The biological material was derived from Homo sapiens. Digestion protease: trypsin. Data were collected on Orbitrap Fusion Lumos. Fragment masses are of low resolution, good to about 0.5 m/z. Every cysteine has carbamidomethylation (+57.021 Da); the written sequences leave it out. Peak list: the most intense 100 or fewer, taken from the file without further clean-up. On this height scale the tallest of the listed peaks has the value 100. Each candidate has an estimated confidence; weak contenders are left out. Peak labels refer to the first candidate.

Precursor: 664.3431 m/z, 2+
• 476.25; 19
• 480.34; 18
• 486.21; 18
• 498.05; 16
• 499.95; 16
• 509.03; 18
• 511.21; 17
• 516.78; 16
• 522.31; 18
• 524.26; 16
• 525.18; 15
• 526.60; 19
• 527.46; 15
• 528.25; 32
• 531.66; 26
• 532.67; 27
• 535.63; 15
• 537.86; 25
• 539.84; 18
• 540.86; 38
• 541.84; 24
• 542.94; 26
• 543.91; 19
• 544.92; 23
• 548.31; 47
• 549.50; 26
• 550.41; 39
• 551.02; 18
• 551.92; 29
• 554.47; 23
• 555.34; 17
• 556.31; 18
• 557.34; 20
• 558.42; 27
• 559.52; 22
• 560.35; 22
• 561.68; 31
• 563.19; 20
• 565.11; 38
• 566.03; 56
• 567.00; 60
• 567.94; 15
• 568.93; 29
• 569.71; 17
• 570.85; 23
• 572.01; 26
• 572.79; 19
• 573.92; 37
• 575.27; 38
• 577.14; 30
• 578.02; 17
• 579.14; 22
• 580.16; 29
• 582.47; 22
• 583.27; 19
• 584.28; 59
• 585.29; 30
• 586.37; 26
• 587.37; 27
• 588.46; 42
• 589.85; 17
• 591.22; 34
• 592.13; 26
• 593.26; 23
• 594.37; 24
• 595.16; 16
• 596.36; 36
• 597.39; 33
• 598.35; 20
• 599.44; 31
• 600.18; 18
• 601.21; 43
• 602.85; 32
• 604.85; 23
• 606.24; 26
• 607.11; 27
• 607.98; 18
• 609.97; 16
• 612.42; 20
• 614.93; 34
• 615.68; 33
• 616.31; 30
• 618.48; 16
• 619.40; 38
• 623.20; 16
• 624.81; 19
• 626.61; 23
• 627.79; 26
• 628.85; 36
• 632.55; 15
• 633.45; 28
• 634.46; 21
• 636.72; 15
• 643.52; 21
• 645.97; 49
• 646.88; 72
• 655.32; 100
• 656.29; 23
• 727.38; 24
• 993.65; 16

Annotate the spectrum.
601.21,y5
614.93,y10++
612.42,b5
727.38,b6 +D
594.37,b5-H2O
655.32,precursor-H2O++

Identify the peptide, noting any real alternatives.
VRKPMDHESTK (very likely, 95%)